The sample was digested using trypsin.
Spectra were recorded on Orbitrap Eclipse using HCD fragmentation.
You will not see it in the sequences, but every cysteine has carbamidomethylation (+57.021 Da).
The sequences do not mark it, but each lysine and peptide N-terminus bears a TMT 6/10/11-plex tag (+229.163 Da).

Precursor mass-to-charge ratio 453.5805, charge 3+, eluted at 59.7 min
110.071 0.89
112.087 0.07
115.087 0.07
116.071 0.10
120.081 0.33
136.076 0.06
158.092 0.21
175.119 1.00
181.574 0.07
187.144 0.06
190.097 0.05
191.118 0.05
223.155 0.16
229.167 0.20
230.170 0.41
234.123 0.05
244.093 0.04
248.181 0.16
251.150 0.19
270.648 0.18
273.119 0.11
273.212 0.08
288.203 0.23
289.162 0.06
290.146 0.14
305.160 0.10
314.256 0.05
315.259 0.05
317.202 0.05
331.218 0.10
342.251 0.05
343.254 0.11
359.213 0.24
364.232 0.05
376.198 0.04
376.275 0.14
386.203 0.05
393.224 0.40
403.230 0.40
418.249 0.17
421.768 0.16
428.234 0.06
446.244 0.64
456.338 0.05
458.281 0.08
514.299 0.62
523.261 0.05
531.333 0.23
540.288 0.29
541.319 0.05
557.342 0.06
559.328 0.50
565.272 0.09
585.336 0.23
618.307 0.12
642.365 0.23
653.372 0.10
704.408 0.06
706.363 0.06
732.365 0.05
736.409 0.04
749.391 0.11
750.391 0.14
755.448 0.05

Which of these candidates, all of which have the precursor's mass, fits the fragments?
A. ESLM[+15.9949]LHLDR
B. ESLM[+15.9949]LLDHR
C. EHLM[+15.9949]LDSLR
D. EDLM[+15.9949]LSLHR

The answer is ESLM[+15.9949]LHLDR, option A. The counts of b and y ions that match are 10 for A, 8 for B, 4 for C and 2 for D.

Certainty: 99%
Marked peaks:
175.119  y1
290.146  y2
403.230  y3
540.288  y4
270.648  y4^2
653.372  y5
359.213  b1
446.244  b2
559.328  b3
706.363  b4
158.092  y1-17
273.119  y2-17
386.203  y3-17
523.261  y4-17
736.409  y6-64
428.234  b2-18
541.319  b3-18
642.365  b4-64
755.448  b5-64
331.218  a1
418.249  a2
531.333  a3
223.155  int(LH-28)
251.150  int(LH)
364.232  int(LHL)
110.071  immonium H
112.087  immonium R-17
230.170  tag ion